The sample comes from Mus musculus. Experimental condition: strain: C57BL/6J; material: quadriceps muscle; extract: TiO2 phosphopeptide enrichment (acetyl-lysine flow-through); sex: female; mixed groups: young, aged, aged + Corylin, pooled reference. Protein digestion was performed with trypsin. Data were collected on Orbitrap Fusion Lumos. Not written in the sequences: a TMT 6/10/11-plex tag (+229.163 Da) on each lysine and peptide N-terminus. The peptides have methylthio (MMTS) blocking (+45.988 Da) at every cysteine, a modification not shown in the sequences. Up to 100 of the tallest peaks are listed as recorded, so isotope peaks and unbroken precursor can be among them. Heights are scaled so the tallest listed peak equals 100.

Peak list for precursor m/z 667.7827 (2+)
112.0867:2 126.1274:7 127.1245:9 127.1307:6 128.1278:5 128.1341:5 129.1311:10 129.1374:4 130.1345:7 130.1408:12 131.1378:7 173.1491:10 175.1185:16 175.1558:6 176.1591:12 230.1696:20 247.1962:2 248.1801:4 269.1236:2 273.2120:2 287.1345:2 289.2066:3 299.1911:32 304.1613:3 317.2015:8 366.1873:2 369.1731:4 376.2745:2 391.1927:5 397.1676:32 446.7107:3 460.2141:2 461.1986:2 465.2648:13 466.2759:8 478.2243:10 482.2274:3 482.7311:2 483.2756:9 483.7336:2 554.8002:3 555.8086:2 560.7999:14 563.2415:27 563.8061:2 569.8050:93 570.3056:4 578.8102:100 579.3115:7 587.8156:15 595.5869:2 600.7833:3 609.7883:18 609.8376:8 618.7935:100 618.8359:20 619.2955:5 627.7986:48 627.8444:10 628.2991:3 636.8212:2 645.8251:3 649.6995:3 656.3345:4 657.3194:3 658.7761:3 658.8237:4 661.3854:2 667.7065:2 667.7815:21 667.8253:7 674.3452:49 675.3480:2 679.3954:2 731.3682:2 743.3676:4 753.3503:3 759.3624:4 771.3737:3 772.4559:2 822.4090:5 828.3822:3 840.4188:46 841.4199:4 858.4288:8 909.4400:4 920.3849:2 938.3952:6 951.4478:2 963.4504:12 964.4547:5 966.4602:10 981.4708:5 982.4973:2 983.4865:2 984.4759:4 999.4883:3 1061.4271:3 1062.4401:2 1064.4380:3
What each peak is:
* 618.7935 = p-H3PO4++
* 674.3452 = y6
* 840.4188 = y8-H3PO4
* 397.1676 = b1
* 563.2415 = b3-H3PO4
* 667.7815 = p++
* 230.1696 = cleaved tag
* 175.1185 = y1
* 130.1408 = reporter
* 478.2243 = y4
* 129.1311 = reporter
* 127.1245 = reporter
* 126.1274 = reporter
* 131.1378 = reporter
* 130.1345 = reporter
* 127.1307 = reporter
* 938.3952 = y8
* 391.1927 = y3
* 128.1278 = reporter
* 128.1341 = reporter
* 619.2955 = p-H3PO4++ M+1
* 743.3676 = y7-H3PO4
* 129.1374 = reporter
* 759.3624 = b5-H3PO4
* 656.3345 = y6-H2O
* 841.4199 = y8-H3PO4 M+1
* 369.1731 = a1
* 657.3194 = y6-NH3
* 658.7761 = p-H2O++
* 304.1613 = y2
* 112.0867 = R-NH3 immonium
* 460.2141 = y4-H2O
* 675.3480 = y6 M+1
* 287.1345 = y2-NH3
* 461.1986 = y4-NH3
* 920.3849 = y8-H2O
Best candidate: S[Phospho]PS[Phospho]PVSSER, probability 99%
Modifications: phosphorylation on S1 and phosphorylation on S3 | Calculated monoisotopic mass: 1333.5519 Da | Bonds covered: 6 of 8 | From protein: Titin (Ttn, A2ASS6)